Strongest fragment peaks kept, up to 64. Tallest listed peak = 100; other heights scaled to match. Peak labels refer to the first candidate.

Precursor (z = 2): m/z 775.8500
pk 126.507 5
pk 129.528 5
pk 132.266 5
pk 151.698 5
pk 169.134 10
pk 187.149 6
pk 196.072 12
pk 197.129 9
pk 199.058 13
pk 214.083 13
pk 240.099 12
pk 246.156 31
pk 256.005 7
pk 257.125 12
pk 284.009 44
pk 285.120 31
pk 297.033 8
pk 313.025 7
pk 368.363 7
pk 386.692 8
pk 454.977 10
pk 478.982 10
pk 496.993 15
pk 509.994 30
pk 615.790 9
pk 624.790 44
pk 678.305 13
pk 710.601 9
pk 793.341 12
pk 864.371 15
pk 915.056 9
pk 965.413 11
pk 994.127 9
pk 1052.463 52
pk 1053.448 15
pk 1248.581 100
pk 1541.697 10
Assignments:
246.16,y2
678.31,y6
793.34,y7
864.37,y8
965.41,y9
1052.46,y10
1248.58,y12
624.79,y12^2
615.79,y12-18^2
214.08,b3-18
285.12,b4-18
169.13,int. PV-28
197.13,int. PV
Rank 1: GSSAPVSTAN(+0.98)STEDAR, probability 0.90
Elemental formula: C60H99N19O29 | Theoretical neutral mass: 1549.6856 Da | Explained intensity: 56% | Cleavages seen: 7 of 15 | Protein: Raftlin (RFTN1, Q14699) | Location: 173-188 | Taxon: Homo sapiens | Residues whose order the peaks leave open: G1-A4, P5-V6, S11-D14, A15-R16

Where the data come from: Biological source: Homo sapiens. The fragments were produced by HCD.